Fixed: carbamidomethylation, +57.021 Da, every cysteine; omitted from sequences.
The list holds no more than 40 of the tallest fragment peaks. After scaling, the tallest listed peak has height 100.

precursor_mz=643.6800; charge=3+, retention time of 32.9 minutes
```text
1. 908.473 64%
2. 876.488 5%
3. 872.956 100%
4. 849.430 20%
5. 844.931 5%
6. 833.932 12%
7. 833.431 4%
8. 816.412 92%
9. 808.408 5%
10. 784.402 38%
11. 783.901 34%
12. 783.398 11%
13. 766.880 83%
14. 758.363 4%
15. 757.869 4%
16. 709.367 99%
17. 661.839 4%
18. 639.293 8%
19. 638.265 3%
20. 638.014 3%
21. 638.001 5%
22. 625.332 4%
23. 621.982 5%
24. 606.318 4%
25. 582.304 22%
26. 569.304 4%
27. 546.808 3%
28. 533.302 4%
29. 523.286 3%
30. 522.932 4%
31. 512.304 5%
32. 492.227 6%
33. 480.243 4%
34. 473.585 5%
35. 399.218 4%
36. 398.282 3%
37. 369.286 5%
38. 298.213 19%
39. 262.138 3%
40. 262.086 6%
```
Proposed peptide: LAIVDPASGKQPLFTEDK 99%
Modified residues: none | Elemental formula: C87H141N21O28 | Calculated mass: 1928.0255 Da | Precursor mass error: -3.8 ppm | Matched intensity: 76% | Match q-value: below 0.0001 | From protein: asparagine synthase (glutamine-hydrolyzing) (asnB_2, A0A1G5EHP0) | Neutral mass: 1928.018 Da | Stretches of unproven order: P6-Q11, P12-L13, T15-E16, D17-K18
Interpreted peaks:
262.14  y2
298.21  b3
399.22  int(AIVD)
480.24  y8-H2O++
492.23  y4
512.30  b5
569.30  int(PASGKQ)
582.30  y16+++
638.00  precursor-NH3+++
639.29  y5
709.37  y13++
757.87  y14-H2O++
758.36  y14-NH3++
766.88  y14++
816.41  y15++
849.43  y7
872.96  y16++
908.47  y17++

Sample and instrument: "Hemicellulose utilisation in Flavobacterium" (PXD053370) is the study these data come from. Taxonomy: Flavobacterium sp. F52. The sample: material: whole cells; medium: minimal A medium with glucose. The peptides come from proteins digested with trypsin. Measured on Orbitrap Fusion.